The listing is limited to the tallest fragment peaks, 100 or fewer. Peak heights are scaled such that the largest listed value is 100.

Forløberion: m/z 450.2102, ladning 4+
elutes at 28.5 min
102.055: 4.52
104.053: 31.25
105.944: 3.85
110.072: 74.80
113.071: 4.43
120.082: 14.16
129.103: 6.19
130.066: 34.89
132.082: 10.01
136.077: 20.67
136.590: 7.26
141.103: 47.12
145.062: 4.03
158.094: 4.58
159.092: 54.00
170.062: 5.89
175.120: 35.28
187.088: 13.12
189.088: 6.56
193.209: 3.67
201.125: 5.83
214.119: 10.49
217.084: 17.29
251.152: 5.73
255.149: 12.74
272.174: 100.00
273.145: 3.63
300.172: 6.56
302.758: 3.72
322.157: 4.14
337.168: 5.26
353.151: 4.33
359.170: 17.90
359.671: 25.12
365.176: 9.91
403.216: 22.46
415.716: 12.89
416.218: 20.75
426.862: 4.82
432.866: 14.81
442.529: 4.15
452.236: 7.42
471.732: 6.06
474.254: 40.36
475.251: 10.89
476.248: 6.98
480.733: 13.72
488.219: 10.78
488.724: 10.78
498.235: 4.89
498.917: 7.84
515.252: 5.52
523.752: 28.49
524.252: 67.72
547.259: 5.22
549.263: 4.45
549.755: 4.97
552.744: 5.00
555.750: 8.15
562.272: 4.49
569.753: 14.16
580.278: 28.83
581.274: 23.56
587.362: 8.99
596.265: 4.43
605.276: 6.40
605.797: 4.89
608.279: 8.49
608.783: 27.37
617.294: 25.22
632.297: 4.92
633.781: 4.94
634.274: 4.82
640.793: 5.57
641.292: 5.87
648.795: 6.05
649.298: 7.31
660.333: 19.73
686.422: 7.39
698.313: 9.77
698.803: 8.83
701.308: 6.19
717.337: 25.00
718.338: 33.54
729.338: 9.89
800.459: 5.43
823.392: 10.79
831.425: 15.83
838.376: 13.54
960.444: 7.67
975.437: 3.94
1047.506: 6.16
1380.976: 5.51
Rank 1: DGMHFLHHYWAMPR
Match probability: 0.99
Not ruled out: none found
Molecular formula: C83H112N24O18S2; Monoisotopic mass: 1796.8028 Da; Precursor mass error: +4.9 ppm; Intensity explained: 43%; From protein: Type I-E CRISPR-associated protein Cse1/CasA (casA, A0A4P6HI22); Order taken from the database: D1-M3, H4-F5
Identified fragments: y1+ (175.120), y2+ (272.174), y2++ (136.590), y3+ (403.216), y4+ (474.254), y5+ (660.333), y6+ (823.392), y7+ (960.444), y7++ (480.733), y8++ (549.263), y9++ (605.797), y11+++ (498.917), b6+ (701.308), b7+ (838.376), b8+ (975.437), b8++ (488.219), b9++ (569.753), b11++ (698.313), y1-NH3+ (158.094), y2-NH3+ (255.149), y5-NH3++ (322.157), a2+ (145.062), LH internal (251.152), immonium M (104.053), immonium H (110.072), immonium F (120.082), immonium Y (136.077), immonium W (159.092), b8++ isotope (488.724)

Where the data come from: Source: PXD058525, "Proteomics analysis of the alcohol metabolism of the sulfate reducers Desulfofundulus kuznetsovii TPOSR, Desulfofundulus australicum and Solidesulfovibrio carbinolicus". Experimental condition: material: cells; genotype: wild type; treatment: electron donor: methanol; dose: 20 mM; medium: sulfate basal medium with cobalt and vitamin B12; time: mid-exponential phase. The proteins were cleaved with trypsin. Acquisition details: instrument Orbitrap Exploris 480, fragmentation HCD.